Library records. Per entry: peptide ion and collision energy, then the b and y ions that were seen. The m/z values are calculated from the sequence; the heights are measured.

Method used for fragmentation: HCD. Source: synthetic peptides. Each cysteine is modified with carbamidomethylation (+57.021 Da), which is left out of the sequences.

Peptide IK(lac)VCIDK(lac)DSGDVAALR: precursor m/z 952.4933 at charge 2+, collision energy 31
175.119 809 y(1)
288.203 179 y(2)
314.207 999 b(2)
359.240 96 y(3)
413.276 290 b(3)
430.277 141 y(4)
529.346 223 y(5)
644.373 180 y(6)
701.394 103 y(7)
737.858 138 b(12)²⁺
788.426 369 y(8)
865.438 68 b(15)²⁺
903.453 308 y(9)
1103.569 227 y(10)
1116.561 67 b(8)
1218.596 915 y(11)
1260.614 57 b(10)
1331.680 415 y(12)
1375.641 170 b(11)

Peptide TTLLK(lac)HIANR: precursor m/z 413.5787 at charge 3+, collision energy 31
203.103 473 b(2)
237.145 55 y(4)²⁺
289.162 110 y(2)
305.675 322 y(5)²⁺
360.199 558 y(3)
405.733 899 y(6)²⁺
429.271 7 b(4)
462.275 932 y(7)²⁺
473.283 808 y(4)
518.817 999 y(8)²⁺
569.341 499 y(9)²⁺
610.342 955 y(5)
810.458 451 y(6)
923.542 175 y(7)

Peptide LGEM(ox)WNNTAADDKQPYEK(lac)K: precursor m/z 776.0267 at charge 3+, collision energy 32
147.113 318 y(1)
171.113 344 b(2)
300.155 432 b(3)
320.171 68 y(4)²⁺
347.229 543 y(2)
368.697 61 y(5)²⁺
447.191 181 b(4)
476.271 193 y(3)
496.774 81 y(7)²⁺
554.288 128 y(8)²⁺
611.801 13 y(9)²⁺
633.270 38 b(5)
639.335 177 y(4)
647.320 128 y(10)²⁺
682.838 69 y(11)²⁺
731.817 88 b(13)²⁺
736.388 999 y(5)
747.313 24 b(6)
790.384 23 y(13)²⁺
844.373 82 b(15)²⁺
847.405 523 y(14)²⁺
861.356 12 b(7)
864.446 153 y(6)
940.445 600 y(15)²⁺
992.541 104 y(7)
1013.962 119 y(16)²⁺
1033.441 34 b(9)
1078.484 86 y(17)²⁺
1090.484 19 b(18)²⁺
1106.994 171 y(18)²⁺
1107.568 41 y(8)
1222.595 117 y(9)
1293.632 157 y(10)
1364.669 105 y(11)
1462.627 37 b(13)
1465.717 19 y(12)
1590.685 7 b(14)
1693.803 12 y(14)

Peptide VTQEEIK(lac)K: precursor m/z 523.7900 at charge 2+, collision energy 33
147.113 304 y(1)
201.123 561 b(2)
295.181 85 y(4)²⁺
347.229 854 y(2)
423.732 74 y(6)²⁺
450.737 71 b(7)²⁺
458.225 34 b(4)
460.313 342 y(3)
474.256 126 y(7)²⁺
587.267 36 b(5)
589.356 402 y(4)
718.398 999 y(5)
846.457 709 y(6)
947.504 664 y(7)

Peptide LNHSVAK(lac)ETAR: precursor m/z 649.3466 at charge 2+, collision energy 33
175.119 117 y(1)
228.134 38 b(2)
246.156 15 y(2)
347.204 80 y(3)
365.193 222 b(3)
452.225 116 b(4)
476.246 66 y(4)
476.248 66 b(8)²⁺
526.772 282 b(9)²⁺
535.783 535 y(9)²⁺
551.294 22 b(5)
592.805 123 y(10)²⁺
622.331 18 b(6)
676.362 158 y(5)
747.400 469 y(6)
822.447 23 b(7)
846.468 487 y(7)
933.500 999 y(8)
1052.537 25 b(9)
1070.559 189 y(9)
1184.602 16 y(10)

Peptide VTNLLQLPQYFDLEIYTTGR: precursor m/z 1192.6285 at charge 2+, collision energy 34
175.119 310 y(1)
201.123 172 b(2)
315.166 999 b(3)
428.250 378 b(4)
541.334 156 b(5)
669.393 205 b(6)
839.426 331 y(7)
952.510 398 y(8)

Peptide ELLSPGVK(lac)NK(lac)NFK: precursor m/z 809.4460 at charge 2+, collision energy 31
147.113 659 y(1)
243.134 986 b(2)
294.181 161 y(2)
356.218 355 b(3)
408.224 28 y(3)
443.250 121 b(4)
588.325 927 y(9)²⁺
608.340 16 y(4)
631.841 230 y(10)²⁺
688.383 70 y(11)²⁺
722.383 175 y(5)
922.499 419 y(6)
1021.568 222 y(7)
1078.589 250 y(8)
1175.642 999 y(9)
1262.674 465 y(10)
1375.758 58 y(11)

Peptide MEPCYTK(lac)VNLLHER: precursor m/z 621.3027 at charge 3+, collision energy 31
175.119 999 y(1)
221.114 105 y(3)²⁺
261.090 334 b(2)
277.656 31 y(4)²⁺
304.162 127 y(2)
440.754 11 y(7)²⁺
441.220 452 y(3)
540.812 142 y(8)²⁺
541.238 51 b(8)²⁺
554.305 308 y(4)
654.802 55 b(10)²⁺
667.389 165 y(5)
672.867 150 y(10)²⁺
711.344 14 b(11)²⁺
779.873 129 b(12)²⁺
781.432 376 y(6)
801.409 55 y(12)²⁺
865.930 11 y(13)²⁺
880.500 214 y(7)
1080.616 54 y(8)
1081.469 15 b(8)
1181.664 28 y(9)
1344.727 32 y(10)

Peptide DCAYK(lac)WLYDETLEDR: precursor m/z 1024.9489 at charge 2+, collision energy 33
175.119 577 y(1)
290.146 155 y(2)
532.273 87 y(4)
633.320 165 y(5)
762.363 373 y(6)
877.390 301 y(7)
1040.453 558 y(8)
1153.537 763 y(9)
1339.616 999 y(10)
1539.733 347 y(11)
1702.796 166 y(12)

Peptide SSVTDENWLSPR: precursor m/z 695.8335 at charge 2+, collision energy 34
175.071 163 b(2)
175.119 364 y(1)
272.172 304 y(2)
274.140 70 b(3)
359.204 604 y(3)
375.187 37 b(4)
472.288 265 y(4)
490.214 21 b(5)
619.257 33 b(6)
658.367 219 y(5)
772.410 292 y(6)
901.453 367 y(7)
1016.480 556 y(8)
1117.527 999 y(9)
1216.596 130 y(10)

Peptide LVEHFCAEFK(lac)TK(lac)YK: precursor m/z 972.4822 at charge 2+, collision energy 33
147.113 912 y(1)
213.160 657 b(2)
310.176 999 y(2)
479.261 797 b(4)
510.292 866 y(3)
611.340 929 y(4)
626.330 504 b(5)
811.456 463 y(5)
958.524 495 y(6)
1087.567 340 y(7)
1158.604 599 y(8)